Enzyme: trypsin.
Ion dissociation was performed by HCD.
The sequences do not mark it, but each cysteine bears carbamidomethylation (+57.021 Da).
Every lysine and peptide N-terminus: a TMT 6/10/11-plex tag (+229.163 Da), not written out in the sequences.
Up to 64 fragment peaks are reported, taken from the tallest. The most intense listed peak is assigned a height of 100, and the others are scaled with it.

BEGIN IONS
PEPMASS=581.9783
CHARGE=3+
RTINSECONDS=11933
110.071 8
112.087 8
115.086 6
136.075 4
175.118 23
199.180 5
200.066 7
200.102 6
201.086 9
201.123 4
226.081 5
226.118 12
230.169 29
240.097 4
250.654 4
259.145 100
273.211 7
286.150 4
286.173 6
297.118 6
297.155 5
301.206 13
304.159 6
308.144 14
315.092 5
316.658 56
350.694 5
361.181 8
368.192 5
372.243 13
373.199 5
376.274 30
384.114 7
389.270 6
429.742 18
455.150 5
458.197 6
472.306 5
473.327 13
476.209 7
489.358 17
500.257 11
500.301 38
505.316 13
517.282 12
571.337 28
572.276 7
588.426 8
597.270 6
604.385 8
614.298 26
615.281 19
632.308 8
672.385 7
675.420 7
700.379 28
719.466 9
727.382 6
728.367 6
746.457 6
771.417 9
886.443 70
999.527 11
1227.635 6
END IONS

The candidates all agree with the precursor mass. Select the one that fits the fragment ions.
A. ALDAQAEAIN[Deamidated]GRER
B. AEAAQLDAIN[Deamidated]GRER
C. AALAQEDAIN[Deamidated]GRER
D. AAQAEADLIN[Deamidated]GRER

AAQAEADLIN[Deamidated]GRER (D). Counting the matched b and y ions gives 10 for A, 11 for B, 11 for C and 17 for D.

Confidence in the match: 99%
Fragment assignments:
m/z 175.118: y1
m/z 304.159: y2
m/z 517.282: y4
m/z 259.145: y4^2
m/z 632.308: y5
m/z 316.658: y5^2
m/z 373.199: y6^2
m/z 429.742: y7^2
m/z 301.206: b1
m/z 372.243: b2
m/z 500.301: b3
m/z 571.337: b4
m/z 700.379: b5
m/z 771.417: b6
m/z 886.443: b7
m/z 999.527: b8
m/z 1227.635: b10
m/z 286.150: y2-18
m/z 500.257: y4-17
m/z 614.298: y5-18
m/z 615.281: y5-17
m/z 308.144: y5-17^2
m/z 727.382: y6-18
m/z 728.367: y6-17
m/z 273.211: a1
m/z 472.306: a3
m/z 672.385: a5
m/z 200.102: int AQ
m/z 201.086: int AE
m/z 458.197: int N[Deamidated]GRE
m/z 112.087: imm(R-17)
m/z 230.169: intact tag